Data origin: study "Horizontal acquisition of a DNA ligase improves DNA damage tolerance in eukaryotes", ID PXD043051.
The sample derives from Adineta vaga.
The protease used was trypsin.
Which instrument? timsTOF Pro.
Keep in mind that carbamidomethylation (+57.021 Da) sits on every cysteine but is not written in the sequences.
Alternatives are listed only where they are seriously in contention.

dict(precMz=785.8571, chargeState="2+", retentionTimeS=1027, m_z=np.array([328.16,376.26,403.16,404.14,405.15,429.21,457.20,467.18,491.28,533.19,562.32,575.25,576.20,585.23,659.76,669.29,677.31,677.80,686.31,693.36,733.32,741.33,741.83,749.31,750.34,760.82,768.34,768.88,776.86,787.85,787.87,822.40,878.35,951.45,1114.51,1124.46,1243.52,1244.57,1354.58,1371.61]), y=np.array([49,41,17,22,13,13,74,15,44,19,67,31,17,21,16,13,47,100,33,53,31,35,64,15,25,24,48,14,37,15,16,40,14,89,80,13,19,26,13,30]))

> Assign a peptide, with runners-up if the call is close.
- AQQEYEEMADKTK	99%

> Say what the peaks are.
mz,ion
677.80,y11-NH3++
951.45,y8+
1114.51,y9+
457.20,b4+
562.32,y5+
741.83,y12-NH3++
693.36,y6+
328.16,b3+
677.31,y11-H2O++
491.28,y4+
376.26,y3+
822.40,y7+
776.86,precursor-H2O++
741.33,y12-H2O++
686.31,y11++
1371.61,y11+
750.34,y12++
749.31,b6+
878.35,b7+
429.21,a4+
1354.58,y11-NH3+